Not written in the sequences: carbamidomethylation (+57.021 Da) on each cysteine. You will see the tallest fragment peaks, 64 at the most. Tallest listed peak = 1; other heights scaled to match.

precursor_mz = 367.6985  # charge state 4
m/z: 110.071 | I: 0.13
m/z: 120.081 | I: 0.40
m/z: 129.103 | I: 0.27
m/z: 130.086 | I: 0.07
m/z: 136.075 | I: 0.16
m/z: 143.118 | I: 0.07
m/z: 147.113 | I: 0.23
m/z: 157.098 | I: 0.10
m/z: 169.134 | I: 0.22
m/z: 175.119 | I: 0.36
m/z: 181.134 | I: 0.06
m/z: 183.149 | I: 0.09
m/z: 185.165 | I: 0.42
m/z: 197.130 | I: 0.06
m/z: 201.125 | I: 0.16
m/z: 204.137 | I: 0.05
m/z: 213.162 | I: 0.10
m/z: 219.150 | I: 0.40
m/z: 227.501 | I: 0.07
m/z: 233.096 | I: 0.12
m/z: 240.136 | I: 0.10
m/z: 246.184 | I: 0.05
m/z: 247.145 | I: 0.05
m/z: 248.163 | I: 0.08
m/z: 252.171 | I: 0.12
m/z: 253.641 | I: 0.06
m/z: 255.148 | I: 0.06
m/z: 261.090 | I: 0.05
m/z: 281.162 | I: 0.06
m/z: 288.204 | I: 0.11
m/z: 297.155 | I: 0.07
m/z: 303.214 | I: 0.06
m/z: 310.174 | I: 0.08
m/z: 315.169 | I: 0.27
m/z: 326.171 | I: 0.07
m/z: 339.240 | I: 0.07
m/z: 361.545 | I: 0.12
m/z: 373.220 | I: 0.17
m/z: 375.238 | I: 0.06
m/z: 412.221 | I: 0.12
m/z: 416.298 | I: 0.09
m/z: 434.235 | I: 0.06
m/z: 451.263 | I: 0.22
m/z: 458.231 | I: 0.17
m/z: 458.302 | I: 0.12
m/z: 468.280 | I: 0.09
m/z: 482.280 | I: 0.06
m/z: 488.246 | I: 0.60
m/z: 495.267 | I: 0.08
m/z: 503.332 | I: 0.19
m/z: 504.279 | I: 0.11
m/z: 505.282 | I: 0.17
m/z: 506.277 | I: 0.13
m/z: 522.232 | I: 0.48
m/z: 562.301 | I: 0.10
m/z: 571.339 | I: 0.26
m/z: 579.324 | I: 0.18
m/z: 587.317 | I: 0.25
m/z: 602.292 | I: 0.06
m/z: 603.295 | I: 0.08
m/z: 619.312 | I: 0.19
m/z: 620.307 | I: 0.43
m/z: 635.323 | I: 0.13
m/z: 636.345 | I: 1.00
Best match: KDAPPMEKPEVVK (prob. 90%)
Modified residues: none
Chemical formula: C65H110N16O20S
Calculated monoisotopic mass: 1466.7803 Da
Precursor error: -10.5 ppm
Matched intensity: 13%
Cleavages seen: 5 of 12
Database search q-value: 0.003
Source protein: Small ribosomal subunit protein uS19 (RPS15, Q56K10)
Protein positions: 65-77
Observed mass: 1466.765 Da
Residues whose order the peaks leave open: K1-A3, P5-K8, P9-V11
Peak identities: 147.113: y1, 246.184: y2, 571.339: y5, 315.169: b3, 412.221: b4, 129.103: y1-H2O, 130.086: y1-NH3, 297.155: b3-H2O, 603.295: b11-NH3²⁺

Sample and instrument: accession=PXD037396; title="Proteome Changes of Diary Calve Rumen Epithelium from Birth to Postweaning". Sampled organism(s): Bos taurus. Sample details: strain: Holstein; material: rumen epithelium. Digestion of the proteins employed trypsin. Instrument used: Q Exactive HF. Fragmentation used: HCD.